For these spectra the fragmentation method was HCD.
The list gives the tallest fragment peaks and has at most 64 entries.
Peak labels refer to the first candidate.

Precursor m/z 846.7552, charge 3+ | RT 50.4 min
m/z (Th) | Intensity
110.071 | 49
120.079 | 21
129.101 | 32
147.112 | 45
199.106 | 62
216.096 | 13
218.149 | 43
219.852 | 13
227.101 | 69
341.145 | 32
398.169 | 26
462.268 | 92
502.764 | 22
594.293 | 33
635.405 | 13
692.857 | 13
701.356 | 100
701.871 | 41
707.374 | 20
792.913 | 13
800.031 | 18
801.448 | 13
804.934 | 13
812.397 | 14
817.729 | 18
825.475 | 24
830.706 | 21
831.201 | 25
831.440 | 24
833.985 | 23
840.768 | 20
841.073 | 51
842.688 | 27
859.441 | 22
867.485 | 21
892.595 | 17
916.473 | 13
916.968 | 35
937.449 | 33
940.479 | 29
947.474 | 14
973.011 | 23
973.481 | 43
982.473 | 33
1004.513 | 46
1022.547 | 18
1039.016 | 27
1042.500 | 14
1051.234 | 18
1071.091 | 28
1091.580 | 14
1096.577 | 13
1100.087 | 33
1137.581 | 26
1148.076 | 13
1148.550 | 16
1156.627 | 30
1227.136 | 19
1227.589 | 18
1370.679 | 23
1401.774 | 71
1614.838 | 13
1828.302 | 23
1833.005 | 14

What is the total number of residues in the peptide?
The peptide has 23 residues.

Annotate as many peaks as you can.
y1 (147.112), y2 (218.149), y4 (462.268), y8 (1004.513), y8++ (502.764), y12++ (701.356), b2 (227.101), b3 (341.145), b4 (398.169), b6 (594.293), b7 (707.374), b18++ (982.473), b19++ (1039.016), y1-H2O (129.101), y12-NH3++ (692.857), y14-NH3++ (792.913), y21-NH3++ (1148.076), a2 (199.106), parent-H2O+++ (840.768), parent-NH3+++ (841.073), H immonium (110.071), F immonium (120.079)

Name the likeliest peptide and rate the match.
PENGPVLDDSLPNSVHEYIPFAK - 0.99

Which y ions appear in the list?
y1, y2, y4, y8 and y12.

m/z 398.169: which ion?
m/z 398.169 represents b4, namely the first 4 residues (PENG), charge 1+.